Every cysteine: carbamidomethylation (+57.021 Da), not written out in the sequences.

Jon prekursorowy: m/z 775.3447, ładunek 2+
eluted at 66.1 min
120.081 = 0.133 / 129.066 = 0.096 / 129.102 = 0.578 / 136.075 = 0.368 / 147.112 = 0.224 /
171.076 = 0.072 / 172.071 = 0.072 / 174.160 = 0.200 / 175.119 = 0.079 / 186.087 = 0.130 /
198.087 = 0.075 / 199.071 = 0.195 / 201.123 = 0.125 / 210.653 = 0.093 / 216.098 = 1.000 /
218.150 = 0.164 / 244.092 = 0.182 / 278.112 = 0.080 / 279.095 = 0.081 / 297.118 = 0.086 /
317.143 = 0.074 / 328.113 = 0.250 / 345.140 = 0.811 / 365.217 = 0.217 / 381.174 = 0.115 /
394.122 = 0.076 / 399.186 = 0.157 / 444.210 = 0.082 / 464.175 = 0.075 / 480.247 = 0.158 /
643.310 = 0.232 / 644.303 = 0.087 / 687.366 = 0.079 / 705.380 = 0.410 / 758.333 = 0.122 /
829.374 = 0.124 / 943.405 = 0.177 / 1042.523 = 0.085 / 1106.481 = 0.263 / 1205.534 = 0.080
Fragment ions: 120.081: immonium F, 129.102: y1-H2O, 136.075: immonium Y, 147.112: y1, 186.087: internal NA, 198.087: b2-H2O, 199.071: b2-NH3, 201.123: y2-NH3, 216.098: b2, 218.150: y2, 244.092: internal NE, 278.112: internal YN, 279.095: internal DY, 317.143: a3, 328.113: b3-NH3, 345.140: b3, 365.217: y3, 394.122: internal DYD, 444.210: b4, 464.175: internal YNAD, 480.247: y4, 643.310: y5, 644.303: y5 isotope, 758.333: y6, 829.374: y7, 943.405: y8, 1106.481: y9, 1205.534: y10
Putative peptide: TNEVYNADYDFAK
Probability correct: 0.99
PTMs: none | Chemical formula: C69H96N16O25 | Calculated monoisotopic mass: 1548.6733 Da | Precursor mass error: +1.0 ppm | Matched intensity: 80% | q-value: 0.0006 | Observed mass: 1548.675 Da | Residues whose order the peaks leave open: T1-N2

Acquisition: Proteolytic enzyme: trypsin. Data were collected on Q Exactive HF.